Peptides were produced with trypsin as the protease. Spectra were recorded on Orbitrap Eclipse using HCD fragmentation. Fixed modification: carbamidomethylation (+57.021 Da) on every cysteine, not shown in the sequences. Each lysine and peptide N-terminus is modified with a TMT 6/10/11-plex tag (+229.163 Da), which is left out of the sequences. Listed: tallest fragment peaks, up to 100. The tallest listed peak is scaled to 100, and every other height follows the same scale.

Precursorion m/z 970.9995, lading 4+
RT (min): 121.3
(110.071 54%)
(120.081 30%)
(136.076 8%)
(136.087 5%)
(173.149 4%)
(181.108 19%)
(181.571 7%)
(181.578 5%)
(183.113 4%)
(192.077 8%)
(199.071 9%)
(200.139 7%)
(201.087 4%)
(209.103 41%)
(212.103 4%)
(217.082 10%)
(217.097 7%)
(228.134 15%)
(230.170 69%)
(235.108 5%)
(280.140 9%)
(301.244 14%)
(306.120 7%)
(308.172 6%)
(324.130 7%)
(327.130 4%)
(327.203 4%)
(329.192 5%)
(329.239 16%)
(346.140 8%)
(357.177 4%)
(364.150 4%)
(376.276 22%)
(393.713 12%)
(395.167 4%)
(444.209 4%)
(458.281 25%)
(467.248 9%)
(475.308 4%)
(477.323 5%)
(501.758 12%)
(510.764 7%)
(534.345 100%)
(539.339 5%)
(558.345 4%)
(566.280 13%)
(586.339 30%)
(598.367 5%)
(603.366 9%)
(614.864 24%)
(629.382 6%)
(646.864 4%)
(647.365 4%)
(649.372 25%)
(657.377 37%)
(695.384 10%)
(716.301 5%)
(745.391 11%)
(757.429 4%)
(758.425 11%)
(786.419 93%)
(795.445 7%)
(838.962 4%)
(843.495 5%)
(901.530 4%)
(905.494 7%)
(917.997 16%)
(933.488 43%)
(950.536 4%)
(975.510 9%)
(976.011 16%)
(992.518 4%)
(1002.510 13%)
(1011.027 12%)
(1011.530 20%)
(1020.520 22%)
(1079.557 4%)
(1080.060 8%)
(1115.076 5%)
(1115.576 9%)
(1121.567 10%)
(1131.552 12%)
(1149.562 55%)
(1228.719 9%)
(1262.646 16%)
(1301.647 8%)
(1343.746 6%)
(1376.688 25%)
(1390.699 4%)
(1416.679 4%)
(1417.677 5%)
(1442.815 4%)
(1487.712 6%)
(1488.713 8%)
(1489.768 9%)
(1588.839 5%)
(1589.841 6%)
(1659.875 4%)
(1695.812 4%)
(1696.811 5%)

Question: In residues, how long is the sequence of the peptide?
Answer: A total of 31 residues.

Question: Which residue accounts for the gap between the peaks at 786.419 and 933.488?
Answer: The spacing comes out at 147.069. That corresponds to phenylalanine (F), residue mass 147.068.

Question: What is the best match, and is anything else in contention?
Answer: VEQAEFSELNLVAHADGTYAVDM[+15.9949]QVLRN[+0.9840]GTK
How sure: 99%
Lower-ranked matches: none in contention

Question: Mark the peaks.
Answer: 110.071 imm H, 120.081 imm F, 136.076 imm Y, 181.108 internal-AH-CO, 199.071 internal-SE-H2O, 200.139 internal-LN-CO, 201.087 internal-AE, 209.103 internal-AH, 217.082 internal-SE, 217.097 internal-FS-H2O, 228.134 internal-LN, 230.170 intact tag, 235.108 internal-FS, 280.140 internal-AHA, 301.244 a1, 308.172 internal-VAH, 324.130 internal-HAD, 327.203 internal-NLV, 329.239 b1, 346.140 internal-EFS-H2O, 357.177 internal-ELN, 364.150 internal-EFS, 376.276 y1, 395.167 internal-AHAD, 444.209 internal-SELN, 458.281 b2, 477.323 y2, 534.345 y3, 558.345 a3, 586.339 b3, 614.864 y9-CH4SO^2, 629.382 a4, 646.864 y9^2, 647.365 y9^2+i, 649.372 y4, 657.377 b4, 745.391 y11-NH3^2, 758.425 a5, 786.419 b5, 901.530 y6-NH3, 905.494 a6, 933.488 b6, 992.518 a7, 1002.510 b7-H2O, 1020.520 b7, 1121.567 a8, 1131.552 b8-H2O, 1149.562 b8, 1228.719 y9-CH4SO, 1262.646 b9, 1343.746 y10-CH4SO, 1376.688 b10, 1442.815 y11-CH4SO, 1489.768 b11, 1588.839 b12, 1589.841 b12+i, 1659.875 b13

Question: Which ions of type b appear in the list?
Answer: b1, b2, b3, b4, b5, b6, b7, b8, b9, b10, b11, b12 and b13.